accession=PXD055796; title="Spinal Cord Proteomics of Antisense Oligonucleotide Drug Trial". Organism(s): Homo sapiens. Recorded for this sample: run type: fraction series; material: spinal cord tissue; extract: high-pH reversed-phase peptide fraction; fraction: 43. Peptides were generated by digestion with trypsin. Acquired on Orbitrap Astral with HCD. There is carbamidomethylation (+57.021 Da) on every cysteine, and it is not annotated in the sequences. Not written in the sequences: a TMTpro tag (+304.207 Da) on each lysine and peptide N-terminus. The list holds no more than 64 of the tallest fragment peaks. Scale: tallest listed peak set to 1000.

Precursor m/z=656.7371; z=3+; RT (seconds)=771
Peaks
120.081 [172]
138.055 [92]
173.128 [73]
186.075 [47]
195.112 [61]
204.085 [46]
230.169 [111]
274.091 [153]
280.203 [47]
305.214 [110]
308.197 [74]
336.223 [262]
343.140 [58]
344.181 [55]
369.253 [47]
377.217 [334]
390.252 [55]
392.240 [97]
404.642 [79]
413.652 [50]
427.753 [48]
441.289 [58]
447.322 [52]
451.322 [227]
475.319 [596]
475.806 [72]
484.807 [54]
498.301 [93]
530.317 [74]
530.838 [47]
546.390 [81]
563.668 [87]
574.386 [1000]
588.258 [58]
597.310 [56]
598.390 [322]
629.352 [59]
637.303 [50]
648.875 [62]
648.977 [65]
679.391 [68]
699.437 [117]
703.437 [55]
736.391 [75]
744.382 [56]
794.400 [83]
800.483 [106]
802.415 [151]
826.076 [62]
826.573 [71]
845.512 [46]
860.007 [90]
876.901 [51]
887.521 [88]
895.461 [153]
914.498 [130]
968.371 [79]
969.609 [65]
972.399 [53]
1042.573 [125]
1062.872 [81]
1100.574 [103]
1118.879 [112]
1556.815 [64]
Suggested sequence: AVVPPISLSTTFK [99%]
Calculated monoisotopic mass: 1967.1952 Da | Cleavages seen: 7 of 12 | Protein: Cystathionine gamma-lyase (CTH, P32929) | Location: 36-48 | Precursor neutral mass: 1967.189 Da
Peak labels: y1 451.322, y2 598.390, y3 699.437, y4 800.483, y5 887.521, b2 475.319, b3 574.386, y4-NH3++ 392.240, a2 447.322, a3 546.390, int. PPI 308.197, imm F 120.081, whole tag 305.214